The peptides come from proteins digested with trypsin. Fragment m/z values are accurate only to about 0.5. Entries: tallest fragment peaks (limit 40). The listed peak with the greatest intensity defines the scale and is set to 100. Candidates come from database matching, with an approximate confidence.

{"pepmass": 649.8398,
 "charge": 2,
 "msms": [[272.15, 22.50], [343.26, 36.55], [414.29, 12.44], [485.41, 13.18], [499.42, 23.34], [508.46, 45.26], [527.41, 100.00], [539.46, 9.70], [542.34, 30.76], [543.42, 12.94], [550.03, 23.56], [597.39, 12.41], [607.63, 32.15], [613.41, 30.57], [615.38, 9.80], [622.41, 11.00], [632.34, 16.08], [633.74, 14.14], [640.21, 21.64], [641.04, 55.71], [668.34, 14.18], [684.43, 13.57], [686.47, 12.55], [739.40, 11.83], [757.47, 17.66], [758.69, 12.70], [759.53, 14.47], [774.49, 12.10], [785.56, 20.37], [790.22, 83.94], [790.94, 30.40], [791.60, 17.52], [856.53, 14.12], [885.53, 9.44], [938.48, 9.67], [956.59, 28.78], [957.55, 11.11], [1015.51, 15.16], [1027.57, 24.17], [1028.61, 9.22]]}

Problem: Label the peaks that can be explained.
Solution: 272.15 (y2), 343.26 (y3), 414.29 (y4), 485.41 (y5), 542.34 (y6), 613.41 (y7), 684.43 (y8), 785.56 (y9), 856.53 (y10), 615.38 (b8), 686.47 (b9), 757.47 (b10), 885.53 (b12), 956.59 (b13), 1027.57 (b14), 597.39 (b8-H2O), 668.34 (b9-H2O), 739.40 (b10-H2O), 938.48 (b13-H2O), 641.04 (precursor-H2O++), 543.42 (y6 iso1), 957.55 (b13 iso1), 1028.61 (b14 iso1)

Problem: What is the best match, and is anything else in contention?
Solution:
1. AAATGAATAAGAAAPR [0.99]